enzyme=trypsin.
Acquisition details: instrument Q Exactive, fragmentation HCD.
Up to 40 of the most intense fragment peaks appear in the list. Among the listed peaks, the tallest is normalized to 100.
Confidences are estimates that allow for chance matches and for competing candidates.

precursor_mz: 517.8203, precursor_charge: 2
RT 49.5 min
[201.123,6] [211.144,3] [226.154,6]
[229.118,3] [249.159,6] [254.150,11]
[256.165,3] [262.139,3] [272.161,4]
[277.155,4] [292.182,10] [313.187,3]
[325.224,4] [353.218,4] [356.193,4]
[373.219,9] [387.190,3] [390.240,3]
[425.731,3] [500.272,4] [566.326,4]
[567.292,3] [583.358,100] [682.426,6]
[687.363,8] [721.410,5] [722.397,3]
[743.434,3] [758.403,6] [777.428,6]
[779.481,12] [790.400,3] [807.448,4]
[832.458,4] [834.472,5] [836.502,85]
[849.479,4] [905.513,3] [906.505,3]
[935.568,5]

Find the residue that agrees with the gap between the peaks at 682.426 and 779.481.
A difference of 97.055 is observed; it matches proline (P), residue mass 97.053.

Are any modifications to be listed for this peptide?
No, there is none to report.

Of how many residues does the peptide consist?
Residue count: 10.

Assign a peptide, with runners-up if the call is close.
VVGPVPLPTR 0.99

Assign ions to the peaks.
211.144 [internal PL], 254.150 [internal VGP], 256.165 [b3], 292.182 [y5++], 325.224 [a4], 353.218 [b4], 356.193 [y3-NH3], 373.219 [y3], 390.240 [y7++], 566.326 [y5-NH3], 583.358 [y5], 682.426 [y6], 779.481 [y7], 836.502 [y8], 935.568 [y9]

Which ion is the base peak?
The signal at m/z 583.358 is annotated y5: the last 5 residues (PLPTR), charge 1+.